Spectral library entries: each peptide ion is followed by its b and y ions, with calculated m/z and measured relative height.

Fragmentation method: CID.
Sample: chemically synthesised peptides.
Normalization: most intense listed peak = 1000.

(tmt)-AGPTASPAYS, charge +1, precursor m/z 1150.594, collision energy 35
(1045.552;230) b9
(882.488;310) b8
(850.394;80) y9
(811.451;10) b7
(793.373;40) y8
(714.398;1000) b6
(696.320;150) y7
(627.366;660) b5
(556.329;290) b4
(524.235;40) y5
(455.282;20) b3
(437.203;100) y4
(358.229;90) b2

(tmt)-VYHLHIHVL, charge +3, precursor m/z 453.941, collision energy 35
(992.588;20) b6
(742.445;20) b4
(731.456;10) y6
(629.361;70) b3
(618.372;70) y5
(614.861;240) b8^2
(565.327;1000) b7^2
(496.798;80) b6^2
(492.302;30) b2
(481.313;20) y4
(440.256;90) b5^2
(434.761;30) y7^2
(371.726;40) b4^2
(368.229;130) y3
(366.232;40) y6^2
(315.184;70) b3^2
(309.690;30) y5^2
(231.170;50) y2

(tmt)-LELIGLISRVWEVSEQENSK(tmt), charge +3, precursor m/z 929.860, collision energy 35
(1954.121;31) b15
(1738.047;94) b13
(1638.978;47) b12
(1563.785;78) y11
(1509.935;62) b11
(1464.717;109) y10
(1323.856;78) b10
(1278.637;125) y9
(1224.788;234) b9
(1223.163;609) y19^2
(1206.652;219) b19^2
(1163.136;250) b18^2
(1158.642;531) y18^2
(1149.595;422) y8
(1106.115;406) b17^2
(1102.100;250) y17^2
(1068.687;78) b8
(1050.526;484) y7
(1045.558;812) y16^2
(1041.594;312) b16^2
(1017.047;125) y15^2
(981.655;141) b7
(977.564;359) b15^2
(963.494;219) y6
(960.505;156) y14^2
(913.043;109) b14^2
(903.963;156) y13^2
(869.527;812) b13^2
(868.570;328) b6
(860.447;47) y12^2
(834.452;484) y5
(819.993;1000) b12^2
(782.396;31) y11^2
(755.486;375) b5
(706.393;281) y4
(698.465;312) b4
(662.432;109) b10^2
(639.822;62) y9^2
(612.898;141) b9^2
(585.381;328) b3
(577.351;406) y3
(575.301;16) y8^2
(482.251;16) y6^2
(472.297;359) b2
(463.308;172) y2
(417.730;16) y5^2
(376.276;125) y1
(343.254;141) b1

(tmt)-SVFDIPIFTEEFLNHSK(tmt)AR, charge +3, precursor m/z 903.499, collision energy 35
(1918.038;10) y14
(1767.941;10) b13
(1707.902;10) y12
(1654.857;10) b12
(1560.833;30) y11
(1507.788;30) b11
(1459.786;40) y10
(1378.746;30) b10
(1330.743;40) y9
(1267.688;230) b18^2
(1249.703;40) b9
(1232.170;60) b17^2
(1201.700;80) y8
(1196.647;150) y18^2
(1148.655;160) b8
(1147.113;210) y17^2
(1073.578;100) y16^2
(1054.632;100) y7
(1053.541;40) b16^2
(1016.065;850) y15^2
(1010.025;80) b15^2
(1001.587;180) b7
(959.523;530) y14^2
(941.548;340) y6
(910.996;20) y13^2
(888.503;130) b6
(854.454;220) y12^2
(827.505;140) y5
(791.450;600) b5
(780.920;110) y11^2
(730.396;40) y10^2
(690.446;170) y4
(678.366;1000) b4
(665.875;180) y9^2
(603.414;50) y3
(601.354;190) y8^2
(563.339;50) b3
(527.820;50) y7^2
(471.278;30) y6^2
(416.271;90) b2
(414.256;50) y5^2
(317.202;70) b1

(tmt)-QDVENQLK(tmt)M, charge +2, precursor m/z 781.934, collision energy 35
(1205.640;170) y8
(1090.613;400) y7
(1056.552;190) b7
(991.544;210) y6
(943.468;200) b6
(862.502;240) y5
(815.410;110) b5
(748.459;80) y4
(707.409;1000) b8^2
(701.367;250) b4
(620.400;160) y3
(572.324;150) b3
(545.810;20) y7^2
(507.316;220) y2
(473.256;610) b2
(358.229;140) b1

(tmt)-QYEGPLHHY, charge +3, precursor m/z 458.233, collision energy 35
(1054.552;10) b7
(917.493;30) b6
(852.400;20) y7
(723.357;340) y6
(707.356;280) b4
(666.336;230) y5
(650.335;450) b3
(596.309;390) b8^2
(569.283;80) y4
(527.780;120) b7^2
(521.292;460) b2
(426.704;100) y7^2
(362.182;1000) y6^2
(358.229;260) b1
(333.672;370) y5^2
(319.140;130) y2
(228.603;30) y3^2
(182.081;180) y1

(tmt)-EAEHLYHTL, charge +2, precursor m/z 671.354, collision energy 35
(1109.558;20) b7
(983.495;20) y8
(972.499;1000) b6
(809.435;620) b5
(783.415;70) y6
(696.351;280) b4
(646.356;50) y5
(605.806;440) b8^2
(559.292;220) b3
(555.282;590) b7^2
(533.272;150) y4
(486.753;100) b6^2
(430.250;30) b2
(405.221;180) b5^2
(370.208;180) y3
(359.213;40) b1
(348.679;90) b4^2
(233.150;10) y2

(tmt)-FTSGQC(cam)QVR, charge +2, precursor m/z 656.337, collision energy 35
(1137.556;570) b8
(1038.488;430) b7
(935.436;1000) y8
(910.429;180) b6
(834.389;470) y7
(750.398;590) b5
(747.357;250) y6
(690.335;60) y5
(622.340;220) b4
(565.318;320) b3
(562.277;120) y4
(478.286;310) b2
(402.246;50) y3
(377.239;490) b1
(345.671;30) y5^2
(274.187;40) y2

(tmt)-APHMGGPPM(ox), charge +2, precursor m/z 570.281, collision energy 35
(974.508;140) b8
(877.455;170) b7
(839.354;230) y8
(780.402;1000) b6
(742.301;20) y7
(723.381;340) b5
(666.359;360) b4
(605.242;180) y6
(535.319;440) b3
(487.758;330) b8^2
(474.202;360) y5
(439.231;480) b7^2
(420.181;20) y8^2
(417.180;200) y4
(398.260;30) b2
(390.705;620) b6^2
(362.194;40) b5^2
(360.159;820) y3
(333.683;20) b4^2
(301.207;220) b1
(263.106;260) y2
(166.053;30) y1

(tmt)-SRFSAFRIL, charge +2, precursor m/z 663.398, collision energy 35
(1009.594;12) y8
(925.509;99) b6
(853.493;259) y7
(778.441;37) b5
(707.404;49) b4
(706.425;74) y6
(620.372;62) b3
(619.393;111) y5
(597.851;395) b8^2
(548.355;62) y4
(541.309;1000) b7^2
(505.301;62) y8^2
(473.303;111) b2
(463.258;37) b6^2
(401.287;37) y3
(389.724;12) b5^2
(317.202;25) b1
(245.186;12) y2

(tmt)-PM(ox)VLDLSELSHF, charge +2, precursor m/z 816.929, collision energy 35
(1330.713;653) b10
(1243.681;474) b9
(1130.596;368) b8
(1060.531;42) y9
(1001.554;168) b7
(947.447;63) y8
(914.522;211) b6
(832.420;316) y7
(801.438;547) b5
(734.389;1000) b11^2
(719.336;84) y6
(686.411;158) b4
(632.304;95) y5
(573.327;63) b3
(503.261;105) y4
(474.258;32) b2
(390.177;211) y3
(303.145;305) y2